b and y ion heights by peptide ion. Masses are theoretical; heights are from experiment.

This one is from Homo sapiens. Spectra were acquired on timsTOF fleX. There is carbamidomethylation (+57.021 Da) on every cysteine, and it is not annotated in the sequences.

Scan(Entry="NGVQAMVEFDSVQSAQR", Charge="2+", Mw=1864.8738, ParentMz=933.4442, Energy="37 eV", mz=[271.1401, 399.1987, 461.2467, 470.2358, 589.3052, 601.2762, 688.3737, 700.3447, 775.4057, 829.3873, 890.4326, 976.4557, 1037.5011, 1091.4827, 1166.5437, 1265.6121, 1396.6526, 1405.6416, 1492.6737], I=[68, 89, 64, 64, 100, 69, 74, 82, 23, 53, 74, 14, 30, 26, 75, 57, 11, 49, 51], ann=["b3", "b4", "y4", "b5", "y5", "b6", "y6", "b7", "y7", "b8", "y8", "b9", "y9", "b10", "y10", "y11", "y12", "b13", "b14"])

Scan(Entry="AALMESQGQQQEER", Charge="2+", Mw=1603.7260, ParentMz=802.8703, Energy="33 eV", mz=[433.2041, 516.2487, 561.2627, 603.2807, 689.3213, 731.3392, 788.3607, 817.3799, 874.4013, 916.4193, 1002.4599, 1044.4779, 1089.4919, 1172.5365, 1218.5345, 1301.5791], I=[61, 61, 30, 100, 10, 97, 60, 22, 64, 63, 58, 28, 64, 25, 22, 28], ann=["y3", "b5", "y4", "b6", "y5", "b7", "b8", "y6", "y7", "b9", "y8", "b10", "y9", "b11", "y10", "b12"])

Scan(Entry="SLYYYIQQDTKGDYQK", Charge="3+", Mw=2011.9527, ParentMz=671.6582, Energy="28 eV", mz=[201.1234, 364.1867, 420.2165, 438.2347, 477.7300, 527.2500, 541.7593, 605.7886, 610.2831, 662.3306, 690.3134, 738.3781, 743.8622, 803.3974, 825.3939, 839.4258, 906.9256, 931.4560, 954.4527, 963.4677, 1059.5145, 1082.5112, 1174.5415, 1210.5698, 1323.6539, 1486.7173], I=[18, 7, 10, 11, 13, 6, 13, 15, 11, 45, 17, 4, 87, 8, 69, 6, 100, 4, 8, 13, 2, 5, 8, 3, 6, 8], ann=["b2", "b3", "y7^2+", "y3", "y8^2+", "b4", "y9^2+", "y10^2+", "y5", "y11^2+", "b5", "y6", "y12^2+", "b6", "y13^2+", "y7", "y14^2+", "b7", "y8", "y15^2+", "b8", "y9", "b9", "y10", "y11", "y12"])

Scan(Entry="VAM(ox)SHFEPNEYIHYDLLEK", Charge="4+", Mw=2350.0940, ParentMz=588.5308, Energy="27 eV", mz=[389.2395, 409.6787, 458.2051, 459.2400, 502.3235, 515.7820, 542.2391, 579.7479, 597.3137, 617.3505, 689.3076, 718.8564, 767.3828, 780.4138, 818.3502, 831.9041, 917.4727, 925.3961, 973.9678, 1017.4838, 1038.4802], I=[27, 96, 100, 30, 66, 36, 42, 58, 88, 91, 39, 80, 90, 60, 21, 80, 94, 86, 39, 47, 52], ann=["y3", "b7^2+", "b8^2+", "y7^2+", "y4", "y8^2+", "b5", "b10^2+", "y9^2+", "y5", "b6", "y11^2+", "y12^2+", "y6", "b7", "y13^2+", "y7", "b15^2+", "y15^2+", "y16^2+", "b17^2+"])